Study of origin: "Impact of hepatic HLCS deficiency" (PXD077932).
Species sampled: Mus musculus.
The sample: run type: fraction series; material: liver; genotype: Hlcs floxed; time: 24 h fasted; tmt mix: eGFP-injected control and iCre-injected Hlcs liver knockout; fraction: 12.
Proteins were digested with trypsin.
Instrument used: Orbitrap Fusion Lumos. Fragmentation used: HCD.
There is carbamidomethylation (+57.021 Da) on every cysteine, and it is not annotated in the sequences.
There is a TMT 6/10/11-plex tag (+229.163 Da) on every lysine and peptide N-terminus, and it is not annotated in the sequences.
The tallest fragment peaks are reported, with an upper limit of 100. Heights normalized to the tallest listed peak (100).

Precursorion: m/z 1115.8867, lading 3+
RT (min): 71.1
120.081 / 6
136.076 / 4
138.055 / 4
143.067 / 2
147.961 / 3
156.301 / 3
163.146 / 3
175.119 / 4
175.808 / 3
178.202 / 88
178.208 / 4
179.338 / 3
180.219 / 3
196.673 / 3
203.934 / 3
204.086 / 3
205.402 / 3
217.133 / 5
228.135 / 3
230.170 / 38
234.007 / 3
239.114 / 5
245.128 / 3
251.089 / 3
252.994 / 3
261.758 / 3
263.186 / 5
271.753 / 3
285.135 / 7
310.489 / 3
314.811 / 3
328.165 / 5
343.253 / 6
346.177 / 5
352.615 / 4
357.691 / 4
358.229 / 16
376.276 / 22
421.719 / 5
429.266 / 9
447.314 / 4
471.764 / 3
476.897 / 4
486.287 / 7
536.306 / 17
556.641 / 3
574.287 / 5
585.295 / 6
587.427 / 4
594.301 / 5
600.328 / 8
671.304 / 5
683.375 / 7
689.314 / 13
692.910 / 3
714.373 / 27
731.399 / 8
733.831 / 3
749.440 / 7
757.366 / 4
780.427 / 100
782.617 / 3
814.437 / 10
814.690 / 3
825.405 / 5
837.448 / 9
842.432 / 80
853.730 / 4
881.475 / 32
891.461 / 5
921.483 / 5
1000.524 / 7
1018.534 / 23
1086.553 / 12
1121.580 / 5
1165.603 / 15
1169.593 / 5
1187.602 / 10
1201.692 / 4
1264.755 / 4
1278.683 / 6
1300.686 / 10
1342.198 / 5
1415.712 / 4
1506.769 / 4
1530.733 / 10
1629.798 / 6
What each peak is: y4 (780.427), b6 (842.432), whole tag (230.170), y5 (881.475), b5 (714.373), y6 (1018.534), y1 (376.276), y2 (536.306), b1 (358.229), y7 (1165.603), int PFTLDD (689.314), b8 (1086.553), b12 (1530.733), b9 (1187.602), a6 (814.437), b10 (1300.686), b2 (429.266), b4 (600.328), b3 (486.287), y3 (683.375), y6-H2O (1000.524), int FH (285.135), b13 (1629.798), y8 (1278.683), imm(F) (120.081), b9-H2O (1169.593), int HT (239.114), b6-NH3 (825.405), int PFT-H2O (328.165), int PFT (346.177), int PF-CO (217.133), int PFTLD (574.287), imm(Y) (136.076), b11 (1415.712), int VQ (228.135), int PF (245.128)
Matches: {"QAGNNQPFTLDDVQYM(ox)IFHTPFCK": 0.99}
Modified residues: oxidation on M16; Intensity explained: 66%; Bond coverage: 20 of 23; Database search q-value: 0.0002; Protein match: Hydroxymethylglutaryl-CoA synthase, mitochondrial (Hmgcs2, P54869); Location: 283-306; Species: Mus musculus